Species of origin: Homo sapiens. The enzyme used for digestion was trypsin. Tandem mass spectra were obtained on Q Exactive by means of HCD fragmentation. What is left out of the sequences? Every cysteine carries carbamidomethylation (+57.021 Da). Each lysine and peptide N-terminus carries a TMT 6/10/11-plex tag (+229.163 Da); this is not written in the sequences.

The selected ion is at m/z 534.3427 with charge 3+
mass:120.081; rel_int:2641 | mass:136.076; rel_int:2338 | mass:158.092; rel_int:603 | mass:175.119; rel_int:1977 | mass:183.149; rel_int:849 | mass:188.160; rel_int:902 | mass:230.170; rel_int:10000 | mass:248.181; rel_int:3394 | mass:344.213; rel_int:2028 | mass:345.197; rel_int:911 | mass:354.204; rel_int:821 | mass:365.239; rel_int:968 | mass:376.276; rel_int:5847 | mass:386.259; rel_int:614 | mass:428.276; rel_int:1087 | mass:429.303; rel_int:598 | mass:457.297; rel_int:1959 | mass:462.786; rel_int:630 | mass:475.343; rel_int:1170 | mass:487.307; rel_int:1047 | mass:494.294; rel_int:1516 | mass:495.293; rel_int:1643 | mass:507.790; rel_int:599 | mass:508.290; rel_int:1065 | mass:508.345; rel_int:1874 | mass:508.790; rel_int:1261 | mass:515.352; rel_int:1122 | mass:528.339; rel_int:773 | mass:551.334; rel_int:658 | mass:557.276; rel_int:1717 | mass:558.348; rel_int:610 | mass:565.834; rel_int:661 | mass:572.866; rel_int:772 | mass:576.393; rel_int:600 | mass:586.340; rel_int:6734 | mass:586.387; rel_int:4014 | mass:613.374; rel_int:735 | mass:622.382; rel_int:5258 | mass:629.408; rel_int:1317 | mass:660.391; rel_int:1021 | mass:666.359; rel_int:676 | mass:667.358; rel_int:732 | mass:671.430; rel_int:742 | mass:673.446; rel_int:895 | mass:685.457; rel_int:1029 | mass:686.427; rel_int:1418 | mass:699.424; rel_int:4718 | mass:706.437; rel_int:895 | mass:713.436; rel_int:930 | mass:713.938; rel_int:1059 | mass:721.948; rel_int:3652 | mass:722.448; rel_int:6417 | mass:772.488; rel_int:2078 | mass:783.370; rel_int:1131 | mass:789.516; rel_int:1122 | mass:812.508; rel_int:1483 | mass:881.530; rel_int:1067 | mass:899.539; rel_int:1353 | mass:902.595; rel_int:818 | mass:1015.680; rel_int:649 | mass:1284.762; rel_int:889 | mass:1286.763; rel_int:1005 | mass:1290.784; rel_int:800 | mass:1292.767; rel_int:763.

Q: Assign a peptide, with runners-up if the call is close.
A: NLELLSVARK
Probability correct: 0.99

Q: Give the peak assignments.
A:
- y1, 376.28
- y5, 789.52
- y6, 902.60
- y7, 1015.68
- y7(2+), 508.35
- y8(2+), 572.87
- y9(2+), 629.41
- b1, 344.21
- b2, 457.30
- b3, 586.34
- b4, 699.42
- b5, 812.51
- b6, 899.54
- b9(2+), 613.37
- y2-NH3, 515.35
- y3-NH3, 586.39
- y4-NH3, 685.46
- y5-NH3, 772.49
- y5-H2O(2+), 386.26
- b6-H2O, 881.53
- a2, 429.30
- a3, 558.35
- a4, 671.43
- precursor-H2O(3+), 528.34
- intact tag, 230.17
Probable second peptide in the scan: DPDPEFPTVK [z=3] - y2 475.34, b3 557.28, y3 576.39, y4 673.45, b5 783.37